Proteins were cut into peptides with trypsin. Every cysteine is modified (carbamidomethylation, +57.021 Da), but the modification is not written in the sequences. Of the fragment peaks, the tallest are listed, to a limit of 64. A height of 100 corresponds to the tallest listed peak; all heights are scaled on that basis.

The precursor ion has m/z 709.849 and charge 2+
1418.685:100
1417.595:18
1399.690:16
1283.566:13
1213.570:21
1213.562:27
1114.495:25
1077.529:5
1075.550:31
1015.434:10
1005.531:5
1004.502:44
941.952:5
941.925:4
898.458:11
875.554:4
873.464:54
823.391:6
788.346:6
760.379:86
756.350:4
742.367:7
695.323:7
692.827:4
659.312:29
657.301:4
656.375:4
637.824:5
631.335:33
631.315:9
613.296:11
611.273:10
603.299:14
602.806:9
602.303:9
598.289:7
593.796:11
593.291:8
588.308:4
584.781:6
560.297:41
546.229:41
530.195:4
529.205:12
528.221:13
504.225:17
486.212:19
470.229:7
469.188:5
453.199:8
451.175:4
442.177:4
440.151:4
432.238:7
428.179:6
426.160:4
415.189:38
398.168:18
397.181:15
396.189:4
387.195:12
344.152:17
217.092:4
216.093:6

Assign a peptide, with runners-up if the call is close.
SGAQAMIEAGADAVK, secure, 99%

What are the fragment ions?
y4: 432.238
y6: 560.297
y7: 631.335
y8: 760.379
y9: 873.464
y10: 1004.502
y11: 1075.550
y12^2+: 602.303
y13^2+: 637.824
b3: 216.093
b4: 344.152
b5: 415.189
b6: 546.229
b7: 659.312
b8: 788.346
y8-18: 742.367
y12-18^2+: 593.291
y12-17^2+: 593.796
b5-18: 397.181
b5-17: 398.168
b6-18: 528.221
b6-17: 529.205
a5: 387.195
a7: 631.315
precursor: 1418.685
y12^2+ isotope: 602.806